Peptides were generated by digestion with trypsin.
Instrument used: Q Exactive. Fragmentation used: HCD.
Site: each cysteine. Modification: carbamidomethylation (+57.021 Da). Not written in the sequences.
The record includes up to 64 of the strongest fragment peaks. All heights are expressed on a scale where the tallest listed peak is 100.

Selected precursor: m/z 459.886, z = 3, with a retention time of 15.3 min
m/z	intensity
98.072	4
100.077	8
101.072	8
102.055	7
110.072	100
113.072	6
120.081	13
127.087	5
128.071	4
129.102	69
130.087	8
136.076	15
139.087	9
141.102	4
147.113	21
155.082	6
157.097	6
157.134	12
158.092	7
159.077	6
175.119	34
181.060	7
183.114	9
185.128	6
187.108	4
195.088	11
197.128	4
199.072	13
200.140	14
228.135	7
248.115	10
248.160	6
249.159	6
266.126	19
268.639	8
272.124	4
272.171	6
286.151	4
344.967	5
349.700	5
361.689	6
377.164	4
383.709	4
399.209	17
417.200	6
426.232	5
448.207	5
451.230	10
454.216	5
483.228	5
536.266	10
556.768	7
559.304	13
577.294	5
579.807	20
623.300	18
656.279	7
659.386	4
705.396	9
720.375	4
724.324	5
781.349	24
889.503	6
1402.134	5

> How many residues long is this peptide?
Residues: 13.

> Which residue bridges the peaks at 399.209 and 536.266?
The separation is 137.057, consistent with histidine (H) at residue mass 137.059.

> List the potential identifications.
#1 GAHFGN(deam)AVSHSHR (highly likely)

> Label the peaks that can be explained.
175.119	y1
399.209	y3
536.266	y4
268.639	y4^2+
623.300	y5
361.689	y6^2+
483.228	y9^2+
556.768	y10^2+
417.200	y11^3+
266.126	b3
656.279	b7
158.092	y1-NH3
248.115	b3-H2O
101.072	a2
454.216	precursor-NH3^3+
110.072	immonium H
120.081	immonium F